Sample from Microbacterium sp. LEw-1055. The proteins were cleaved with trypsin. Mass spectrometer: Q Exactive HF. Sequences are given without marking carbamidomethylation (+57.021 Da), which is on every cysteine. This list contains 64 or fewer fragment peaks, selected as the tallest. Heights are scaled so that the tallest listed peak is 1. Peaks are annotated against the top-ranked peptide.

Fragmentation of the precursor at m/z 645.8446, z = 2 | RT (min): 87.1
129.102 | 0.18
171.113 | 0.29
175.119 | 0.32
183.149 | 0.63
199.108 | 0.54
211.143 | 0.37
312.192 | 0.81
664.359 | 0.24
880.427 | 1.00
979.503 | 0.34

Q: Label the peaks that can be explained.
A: 880.427 is y7 | 312.192 is b3 | 183.149 is PL-28 internal | 199.108 is b2 | 211.143 is PL internal | 979.503 is y8 | 175.119 is y1 | 171.113 is a2 | 664.359 is y5

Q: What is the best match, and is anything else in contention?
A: TPLVSEVGFWR (prob. 0.99)

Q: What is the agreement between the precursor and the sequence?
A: Calculated m/z 645.8457 implies an error of -1.7 ppm.

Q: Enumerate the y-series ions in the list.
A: y1, y5, y7 and y8.

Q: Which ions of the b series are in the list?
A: b2 and b3.

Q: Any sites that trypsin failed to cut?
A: Missed cleavages: none.